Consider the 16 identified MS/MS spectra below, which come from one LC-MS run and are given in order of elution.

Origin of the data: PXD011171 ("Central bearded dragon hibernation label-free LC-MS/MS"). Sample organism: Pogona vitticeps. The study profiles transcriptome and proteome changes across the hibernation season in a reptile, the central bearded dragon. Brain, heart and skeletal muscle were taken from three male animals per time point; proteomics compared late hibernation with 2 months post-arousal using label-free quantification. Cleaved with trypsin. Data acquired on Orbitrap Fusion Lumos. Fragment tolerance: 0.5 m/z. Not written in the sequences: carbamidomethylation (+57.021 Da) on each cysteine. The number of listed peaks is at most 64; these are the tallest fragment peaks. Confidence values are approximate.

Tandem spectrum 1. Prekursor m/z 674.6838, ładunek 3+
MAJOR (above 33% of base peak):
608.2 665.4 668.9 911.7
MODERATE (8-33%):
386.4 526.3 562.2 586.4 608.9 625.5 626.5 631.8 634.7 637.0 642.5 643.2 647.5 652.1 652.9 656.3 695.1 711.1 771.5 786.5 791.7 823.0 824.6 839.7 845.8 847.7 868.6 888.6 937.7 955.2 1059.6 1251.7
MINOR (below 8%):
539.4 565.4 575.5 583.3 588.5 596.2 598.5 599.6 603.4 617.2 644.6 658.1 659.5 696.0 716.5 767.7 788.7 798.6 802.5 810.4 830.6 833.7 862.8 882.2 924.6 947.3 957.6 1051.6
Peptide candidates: {"EAPERPAGKEGEPVQKGSR": 0.99}
Intensity explained: 41%
Backbone bonds with an ion: 10 of 18
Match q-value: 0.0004
Species: Pogona vitticeps
Identified fragments: 668.9 -> precursor-H2O+++ | 911.7 -> y17++ | 608.2 -> y11++ or y17+++ | 771.5 -> y7 | 631.8 -> y18+++ | 386.4 -> y7++ | 656.3 -> y6-H2O | 526.3 -> b15+++ | 1251.7 -> b12 | 562.2 -> b11++ | 957.6 -> y9 | 575.5 -> y5 | 947.3 -> y18++ | 788.7 -> b15++ | 924.6 -> b18++ | 583.3 -> b5 | 798.6 -> y15++

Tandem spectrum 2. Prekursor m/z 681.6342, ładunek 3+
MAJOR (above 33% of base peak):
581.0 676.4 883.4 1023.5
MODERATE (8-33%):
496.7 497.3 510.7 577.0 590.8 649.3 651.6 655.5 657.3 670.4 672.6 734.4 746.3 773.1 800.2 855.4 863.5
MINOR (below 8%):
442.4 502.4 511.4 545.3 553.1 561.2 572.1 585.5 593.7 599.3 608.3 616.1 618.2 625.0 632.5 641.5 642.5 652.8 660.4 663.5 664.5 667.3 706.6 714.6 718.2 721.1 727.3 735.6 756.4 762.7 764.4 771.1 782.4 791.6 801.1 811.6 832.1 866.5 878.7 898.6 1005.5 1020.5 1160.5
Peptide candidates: {"SCDRINHHCEGSSVQTR": 0.99}
Intensity explained: 47%
Backbone bonds with an ion: 8 of 16
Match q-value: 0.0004
Species: Pogona vitticeps
Identified fragments: 883.4 -> b7 | 1023.5 -> y9 | 581.0 -> y10++ | 863.5 -> y8 | 734.4 -> y7 | 655.5 -> b10++ | 590.8 -> b9++ | 510.7 -> b8++ | 649.3 -> y11++ | 746.3 -> b6 | 855.4 -> a7 | 1160.5 -> y10 | 632.5 -> b5 | 1020.5 -> b8 | 735.6 -> y7 13C | 898.6 -> y15++ | 660.4 -> y6-NH3 | 727.3 -> b12++

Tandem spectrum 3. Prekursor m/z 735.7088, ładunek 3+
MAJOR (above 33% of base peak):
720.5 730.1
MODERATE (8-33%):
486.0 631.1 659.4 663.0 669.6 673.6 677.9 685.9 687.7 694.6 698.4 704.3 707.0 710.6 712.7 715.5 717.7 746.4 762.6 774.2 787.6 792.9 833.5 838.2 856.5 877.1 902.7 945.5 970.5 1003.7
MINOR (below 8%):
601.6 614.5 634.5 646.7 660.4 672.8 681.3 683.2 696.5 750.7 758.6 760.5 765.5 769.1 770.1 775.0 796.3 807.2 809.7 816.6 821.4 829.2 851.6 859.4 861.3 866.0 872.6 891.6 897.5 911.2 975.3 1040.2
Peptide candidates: {"LSDSKTKSLSSTHSSPSVNSR": 0.90}
Intensity explained: 24%
Backbone bonds with an ion: 9 of 20
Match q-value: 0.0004
Species: Pogona vitticeps
Identified fragments: 833.5 -> y8 | 838.2 -> y16++ | 659.4 -> y6 | 746.4 -> y7 | 787.6 -> y15++ | 774.2 -> b15++ | 677.9 -> b13-H2O++ or b20+++ | 486.0 -> y9++ | 970.5 -> y9 | 945.5 -> y18++ | 866.0 -> b17++ | 660.4 -> y6 13C | 760.5 -> b7

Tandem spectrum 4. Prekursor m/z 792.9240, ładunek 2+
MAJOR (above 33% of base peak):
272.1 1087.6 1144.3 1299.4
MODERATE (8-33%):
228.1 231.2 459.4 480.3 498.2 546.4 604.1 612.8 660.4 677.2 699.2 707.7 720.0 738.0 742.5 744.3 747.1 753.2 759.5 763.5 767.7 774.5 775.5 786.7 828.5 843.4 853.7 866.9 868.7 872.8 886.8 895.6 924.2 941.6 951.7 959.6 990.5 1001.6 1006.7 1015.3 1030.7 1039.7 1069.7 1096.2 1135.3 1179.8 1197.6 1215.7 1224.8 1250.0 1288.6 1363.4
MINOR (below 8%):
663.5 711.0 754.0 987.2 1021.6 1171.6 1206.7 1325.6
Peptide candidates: {"TMKHPTDLDASKIK": 0.99}
Intensity explained: 29%
Backbone bonds with an ion: 9 of 13
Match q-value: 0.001
Species: Pogona vitticeps
Identified fragments: 1087.6 -> y10 | 1039.7 -> b9 | 480.3 -> b4-H2O | 1224.8 -> y11 | 677.2 -> y12++ | 612.8 -> y11++ | 1069.7 -> y10-H2O | 742.5 -> y13++ | 1197.6 -> b11 | 990.5 -> y9 | 498.2 -> b4 | 546.4 -> y5 | 774.5 -> y7 | 663.5 -> b12++ | 711.0 -> b13-H2O++ | 1325.6 -> b12 | 1206.7 -> y11-H2O | 1021.6 -> b9-H2O

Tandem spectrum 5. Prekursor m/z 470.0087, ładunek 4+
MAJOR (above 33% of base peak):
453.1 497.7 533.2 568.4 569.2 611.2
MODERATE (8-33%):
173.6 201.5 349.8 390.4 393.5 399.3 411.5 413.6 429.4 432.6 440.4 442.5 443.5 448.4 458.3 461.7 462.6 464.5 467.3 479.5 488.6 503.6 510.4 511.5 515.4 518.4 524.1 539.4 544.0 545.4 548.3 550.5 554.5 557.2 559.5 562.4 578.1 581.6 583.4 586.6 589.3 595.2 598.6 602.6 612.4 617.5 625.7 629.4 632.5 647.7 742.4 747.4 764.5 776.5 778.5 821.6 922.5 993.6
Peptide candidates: {"TVEGAGNIAAATGFVKKDK": 0.99}
Intensity explained: 37%
Backbone bonds with an ion: 12 of 18
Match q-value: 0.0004
Species: Pogona vitticeps
Identified fragments: 533.2 -> y10++ | 497.7 -> y9++ or y15+++ | 568.4 -> y11++ | 611.2 -> b7-H2O | 629.4 -> b7 | 821.6 -> y7 | 922.5 -> y8 | 518.4 -> y4 | 617.5 -> y5 | 390.4 -> y3 | 742.4 -> b8 | 993.6 -> y9 | 440.4 -> b5-H2O | 458.3 -> b5 | 515.4 -> b6 | 764.5 -> y6

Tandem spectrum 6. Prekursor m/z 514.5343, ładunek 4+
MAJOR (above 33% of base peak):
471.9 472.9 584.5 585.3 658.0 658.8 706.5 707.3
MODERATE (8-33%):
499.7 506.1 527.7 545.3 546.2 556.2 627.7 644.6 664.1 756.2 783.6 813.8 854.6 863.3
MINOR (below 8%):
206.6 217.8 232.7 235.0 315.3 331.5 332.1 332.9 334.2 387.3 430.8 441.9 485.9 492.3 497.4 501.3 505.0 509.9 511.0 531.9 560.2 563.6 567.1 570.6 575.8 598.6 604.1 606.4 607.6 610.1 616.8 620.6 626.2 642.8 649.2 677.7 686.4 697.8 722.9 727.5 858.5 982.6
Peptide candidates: {"CAVVDVPFGGAKAGVKINPR": 0.99}
Intensity explained: 33%
Backbone bonds with an ion: 12 of 19
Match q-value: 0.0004
Species: Pogona vitticeps
Identified fragments: 706.5 -> y14++ | 584.5 -> y12++ | 658.0 -> y13++ | 813.8 -> y16++ | 854.6 -> y8 | 783.6 -> y7 | 644.6 -> b6 | 627.7 -> y5 | 545.3 -> b5 | 756.2 -> y15++ | 556.2 -> y11++ | 527.7 -> y10++ | 499.7 -> y4 | 863.3 -> y17++ | 331.5 -> b3

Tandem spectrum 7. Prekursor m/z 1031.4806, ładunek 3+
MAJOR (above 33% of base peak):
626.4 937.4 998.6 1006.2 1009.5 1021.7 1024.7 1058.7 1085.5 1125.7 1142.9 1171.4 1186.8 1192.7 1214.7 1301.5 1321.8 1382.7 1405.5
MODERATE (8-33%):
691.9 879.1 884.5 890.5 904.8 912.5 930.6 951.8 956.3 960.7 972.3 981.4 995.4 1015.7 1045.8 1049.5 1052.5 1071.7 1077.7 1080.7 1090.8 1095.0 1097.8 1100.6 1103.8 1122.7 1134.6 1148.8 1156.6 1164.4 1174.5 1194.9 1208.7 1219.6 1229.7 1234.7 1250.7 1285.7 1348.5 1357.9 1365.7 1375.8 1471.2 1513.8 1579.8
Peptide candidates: {"VVQPHQQIFDEEEMPASENEEPGPSIR": 0.90}
Intensity explained: 28%
Backbone bonds with an ion: 11 of 26
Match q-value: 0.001
Species: Pogona vitticeps
Identified fragments: 1382.7 -> y13 | 1192.7 -> b10 | 1214.7 -> y11 | 998.6 -> y9 | 626.4 -> y6 | 1321.8 -> b11 | 1285.7 -> y12 | 930.6 -> b8 | 1077.7 -> b9 | 884.5 -> y8 | 691.9 -> y13++ | 1513.8 -> y14 | 1365.7 -> y13-NH3 | 904.8 -> b15++ | 1579.8 -> b13

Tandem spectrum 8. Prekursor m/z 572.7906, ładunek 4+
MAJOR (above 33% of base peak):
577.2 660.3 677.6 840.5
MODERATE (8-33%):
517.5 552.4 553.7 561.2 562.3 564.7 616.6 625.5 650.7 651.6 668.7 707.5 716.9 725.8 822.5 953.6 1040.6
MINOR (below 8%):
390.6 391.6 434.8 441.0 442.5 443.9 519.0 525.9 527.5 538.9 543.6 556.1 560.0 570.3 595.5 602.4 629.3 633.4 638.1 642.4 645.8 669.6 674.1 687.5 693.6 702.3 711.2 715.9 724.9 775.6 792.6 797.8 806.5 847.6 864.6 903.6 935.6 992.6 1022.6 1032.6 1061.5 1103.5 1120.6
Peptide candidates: {"QKDVAHLGAEAQSLYTWQSR": 0.90}
Intensity explained: 52%
Backbone bonds with an ion: 6 of 19
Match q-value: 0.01
Species: Pogona vitticeps
Identified fragments: 840.5 -> y6 | 660.3 -> y5-NH3 or b13-NH3++ | 677.6 -> y5 | 577.2 -> y15-H2O+++ | 561.2 -> b11++ | 668.7 -> b13++ | 822.5 -> y6-H2O | 1040.6 -> y8 | 953.6 -> y7 | 724.9 -> b14++ | 1022.6 -> y8-H2O | 792.6 -> b7 | 1120.6 -> b11 | 935.6 -> y7-H2O | 806.5 -> b15++ | 903.6 -> b9-NH3

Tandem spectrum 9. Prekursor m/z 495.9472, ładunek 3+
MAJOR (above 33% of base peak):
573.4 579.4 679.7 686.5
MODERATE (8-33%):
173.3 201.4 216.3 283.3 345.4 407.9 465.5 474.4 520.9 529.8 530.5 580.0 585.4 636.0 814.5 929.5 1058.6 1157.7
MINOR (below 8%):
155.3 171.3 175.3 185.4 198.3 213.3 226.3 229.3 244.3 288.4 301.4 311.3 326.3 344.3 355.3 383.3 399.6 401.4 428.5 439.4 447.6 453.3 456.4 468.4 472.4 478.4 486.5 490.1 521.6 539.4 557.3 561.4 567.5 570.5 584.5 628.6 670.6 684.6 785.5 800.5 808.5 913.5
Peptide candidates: {"GASIVEDKLVEGLR": 0.99}
Intensity explained: 69%
Backbone bonds with an ion: 12 of 13
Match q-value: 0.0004
Species: Pogona vitticeps
Identified fragments: 579.4 -> y10++ | 679.7 -> y12++ | 573.4 -> y5 | 686.5 -> y6 | 474.4 -> y4 | 520.9 -> y9-H2O++ | 929.5 -> y8 | 1058.6 -> y9 | 529.8 -> y9++ | 465.5 -> y8++ | 173.3 -> y3++ | 636.0 -> y11++ | 345.4 -> y3 | 814.5 -> y7 | 1157.7 -> y10 | 407.9 -> y7++ | 216.3 -> b3 | 913.5 -> b9 | 311.3 -> b4-H2O | 175.3 -> y1 | 557.3 -> b6 | 198.3 -> b3-H2O | 288.4 -> y2 | 800.5 -> b8 | 539.4 -> b6-H2O | 428.5 -> b5

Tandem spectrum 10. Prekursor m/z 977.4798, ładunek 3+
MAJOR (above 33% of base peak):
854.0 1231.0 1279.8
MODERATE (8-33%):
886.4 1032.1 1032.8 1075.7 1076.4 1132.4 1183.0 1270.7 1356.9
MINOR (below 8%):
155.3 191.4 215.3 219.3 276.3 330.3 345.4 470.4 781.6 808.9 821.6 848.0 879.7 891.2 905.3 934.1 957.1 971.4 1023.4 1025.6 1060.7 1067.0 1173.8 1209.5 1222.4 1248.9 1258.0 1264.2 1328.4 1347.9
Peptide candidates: {"AFGPPPTLSPVSYSSSSSRFASASSAGATR": 0.90}
Intensity explained: 58%
Backbone bonds with an ion: 8 of 29
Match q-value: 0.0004
Species: Pogona vitticeps
Identified fragments: 1279.8 -> y26++ | 1231.0 -> y25++ | 1075.7 -> y22++ | 1032.1 -> y21++ | 1132.4 -> y23++ | 1270.7 -> y26-H2O++ | 1356.9 -> y28++ | 1183.0 -> y24++ | 330.3 -> y3-NH3 | 934.1 -> y19++

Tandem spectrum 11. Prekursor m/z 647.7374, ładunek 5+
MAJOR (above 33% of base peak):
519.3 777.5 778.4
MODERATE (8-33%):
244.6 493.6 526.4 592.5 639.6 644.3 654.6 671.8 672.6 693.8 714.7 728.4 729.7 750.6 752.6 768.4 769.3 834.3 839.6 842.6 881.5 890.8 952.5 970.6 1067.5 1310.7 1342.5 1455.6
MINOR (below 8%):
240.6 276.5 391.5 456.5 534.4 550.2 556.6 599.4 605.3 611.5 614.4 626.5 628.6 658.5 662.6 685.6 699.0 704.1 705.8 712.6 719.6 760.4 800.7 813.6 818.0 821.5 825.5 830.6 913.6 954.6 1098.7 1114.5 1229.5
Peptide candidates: {"LDCHILEADCDILIPAASEKQLTKANAPK": 0.99}
Intensity explained: 48%
Backbone bonds with an ion: 15 of 28
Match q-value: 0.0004
Species: Pogona vitticeps
Identified fragments: 777.5 -> y15++ | 1342.5 -> b11 | 693.8 -> y13++ | 671.8 -> b11++ | 639.6 -> b5 | 881.5 -> b7 | 834.3 -> y16++ | 1067.5 -> b9 | 952.5 -> b8 | 752.6 -> b6 | 644.3 -> precursor-H2O^5 | 728.4 -> b12++ | 890.8 -> y17++ | 1455.6 -> b12 | 842.6 -> y8 | 526.4 -> b4 | 970.6 -> y9 | 534.4 -> b9++ | 628.6 -> y6 | 1098.7 -> y10 | 712.6 -> y7-NH3 | 556.6 -> y16+++

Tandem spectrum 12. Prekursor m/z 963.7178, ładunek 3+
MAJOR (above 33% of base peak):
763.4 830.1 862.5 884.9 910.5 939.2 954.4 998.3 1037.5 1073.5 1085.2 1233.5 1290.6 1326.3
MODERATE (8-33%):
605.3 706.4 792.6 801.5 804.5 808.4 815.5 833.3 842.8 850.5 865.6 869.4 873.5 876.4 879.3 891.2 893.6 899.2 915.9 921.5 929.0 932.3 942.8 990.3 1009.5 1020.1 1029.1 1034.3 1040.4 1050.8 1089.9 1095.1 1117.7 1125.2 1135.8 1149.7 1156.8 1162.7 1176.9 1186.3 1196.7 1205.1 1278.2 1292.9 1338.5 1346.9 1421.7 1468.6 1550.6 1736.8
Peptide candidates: {"GNCFGPSICCGEEMGCYFGTSETLR": 0.99}
Intensity explained: 35%
Backbone bonds with an ion: 11 of 24
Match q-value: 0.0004
Species: Pogona vitticeps
Identified fragments: 763.4 -> y7 | 910.5 -> y8 | 1290.6 -> y11 | 1233.5 -> y10 | 1073.5 -> y9 | 1421.7 -> y12 | 815.5 -> b8-H2O | 1468.6 -> b13 | 833.3 -> b8 | 990.3 -> b17++ | 706.4 -> y6 | 1029.1 -> y17++ | 1020.1 -> y17-H2O++ | 605.3 -> y5 | 1550.6 -> y13 | 1736.8 -> y15 | 869.4 -> y15++

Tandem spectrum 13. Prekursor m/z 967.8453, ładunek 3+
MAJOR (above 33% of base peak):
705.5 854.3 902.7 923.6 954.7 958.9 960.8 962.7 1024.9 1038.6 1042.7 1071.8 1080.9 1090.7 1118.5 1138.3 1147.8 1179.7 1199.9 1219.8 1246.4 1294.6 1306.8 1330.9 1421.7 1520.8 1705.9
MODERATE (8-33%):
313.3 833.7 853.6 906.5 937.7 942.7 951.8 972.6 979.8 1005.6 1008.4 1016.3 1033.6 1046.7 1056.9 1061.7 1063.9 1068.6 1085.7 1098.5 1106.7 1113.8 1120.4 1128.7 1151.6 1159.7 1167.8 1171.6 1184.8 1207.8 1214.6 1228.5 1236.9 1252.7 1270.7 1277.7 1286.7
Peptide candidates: {"QLAVSELLENVGQVDSEGAEKPPGPLPK": 0.98}
Intensity explained: 39%
Backbone bonds with an ion: 15 of 27
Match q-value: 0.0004
Species: Pogona vitticeps
Identified fragments: 705.5 -> y7 | 1421.7 -> y14 | 1705.9 -> y17 | 1090.7 -> y11 | 1080.9 -> y21++ | 1306.8 -> y13 | 962.7 -> y9 | 1024.9 -> y20++ | 1520.8 -> y15 | 1330.9 -> y26++ | 1179.7 -> b11-NH3 | 1219.8 -> y12 | 1147.8 -> b22++ | 833.7 -> y8 | 313.3 -> b3 | 1033.6 -> y10 | 853.6 -> y17++ | 1128.7 -> y22-H2O++ | 906.5 -> b17++

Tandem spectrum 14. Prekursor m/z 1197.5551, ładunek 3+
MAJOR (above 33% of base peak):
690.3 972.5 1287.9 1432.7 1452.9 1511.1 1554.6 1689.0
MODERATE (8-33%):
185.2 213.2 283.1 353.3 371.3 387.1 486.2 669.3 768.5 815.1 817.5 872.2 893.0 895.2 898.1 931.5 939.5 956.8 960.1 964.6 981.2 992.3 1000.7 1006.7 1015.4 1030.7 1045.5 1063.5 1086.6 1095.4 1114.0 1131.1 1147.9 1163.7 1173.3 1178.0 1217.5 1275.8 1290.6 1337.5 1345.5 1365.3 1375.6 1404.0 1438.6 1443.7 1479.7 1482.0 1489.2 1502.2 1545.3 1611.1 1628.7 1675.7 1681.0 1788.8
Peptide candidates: {"VIGTLSNSQDFLEHFNCPVGSAMNPGKPCEVW": 0.99}
Intensity explained: 52%
Backbone bonds with an ion: 17 of 31
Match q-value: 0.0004
Species: Pogona vitticeps
Identified fragments: 972.5 -> y8 | 1689.0 -> b15 | 1432.7 -> y13 | 690.3 -> y5 | 1554.6 -> y27++ | 1511.1 -> y26++ | 1628.7 -> y15 | 1086.6 -> y9 | 185.2 -> a2 | 1611.1 -> y28++ | 815.1 -> y15++ | 1375.6 -> y12 | 1217.5 -> y10 | 1681.0 -> y30-H2O++ | 1030.7 -> b18++ | 893.0 -> b16-H2O++ | 1545.3 -> y27-H2O++ | 353.3 -> b4-H2O | 1275.8 -> b12 | 371.3 -> b4 | 1788.8 -> y16 | 898.1 -> y23+++ | 895.2 -> y16++ | 213.2 -> b2 | 1015.4 -> b10

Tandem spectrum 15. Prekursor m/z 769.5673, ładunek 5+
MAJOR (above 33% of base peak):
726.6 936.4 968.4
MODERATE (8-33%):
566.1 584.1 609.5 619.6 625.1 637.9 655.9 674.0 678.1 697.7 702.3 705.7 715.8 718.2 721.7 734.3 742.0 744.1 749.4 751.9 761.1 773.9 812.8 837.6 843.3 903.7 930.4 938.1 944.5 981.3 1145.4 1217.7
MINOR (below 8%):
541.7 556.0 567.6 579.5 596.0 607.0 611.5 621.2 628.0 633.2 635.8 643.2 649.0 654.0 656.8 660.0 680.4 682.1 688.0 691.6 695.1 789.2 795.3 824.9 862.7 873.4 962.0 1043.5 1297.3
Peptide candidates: {"FMVQSMFAPPDTSDMEAVWKEAKPEELMDSKLR": 0.90}
Intensity explained: 17%
Backbone bonds with an ion: 6 of 32
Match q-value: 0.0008
Species: Pogona vitticeps
Identified fragments: 968.4 -> y25+++ | 1217.7 -> y10 | 749.4 -> y6 | 843.3 -> a7 or b15++ | 837.6 -> y14++ | 609.5 -> y10++ | 903.7 -> y23+++ | 1297.3 -> y22++

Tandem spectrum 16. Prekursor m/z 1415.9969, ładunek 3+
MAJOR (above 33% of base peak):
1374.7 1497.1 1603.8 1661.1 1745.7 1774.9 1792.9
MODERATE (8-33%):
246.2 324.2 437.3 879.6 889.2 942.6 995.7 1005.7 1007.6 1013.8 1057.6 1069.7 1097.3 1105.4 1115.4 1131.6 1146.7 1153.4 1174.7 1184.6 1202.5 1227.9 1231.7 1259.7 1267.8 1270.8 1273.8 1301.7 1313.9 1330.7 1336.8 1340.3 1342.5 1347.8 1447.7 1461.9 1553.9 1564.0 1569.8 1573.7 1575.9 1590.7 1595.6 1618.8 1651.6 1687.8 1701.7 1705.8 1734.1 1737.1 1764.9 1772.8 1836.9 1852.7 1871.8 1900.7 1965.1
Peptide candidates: {"TSEDAFEPLRIDPFSSPPELPDVMKPQDSSSSANEQAVQ": 0.90}
Intensity explained: 40%
Backbone bonds with an ion: 15 of 38
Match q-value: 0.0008
Species: Pogona vitticeps
Identified fragments: 1374.7 -> b12 | 1792.9 -> b16 | 1774.9 -> b16-H2O | 1227.9 -> y23++ | 1447.7 -> y14 | 1705.8 -> b15 | 1764.9 -> a16 | 1105.4 -> b30+++ | 1259.7 -> b11 | 1734.1 -> y32++ | 1575.9 -> y15 | 1618.8 -> b14 | 1687.8 -> b15-H2O | 1146.7 -> b10 | 1871.8 -> y34++ or b17-H2O | 1836.9 -> b34++ | 1115.4 -> b20++ | 1965.1 -> y36++ | 1231.7 -> a11 | 246.2 -> y2 | 1270.8 -> b23++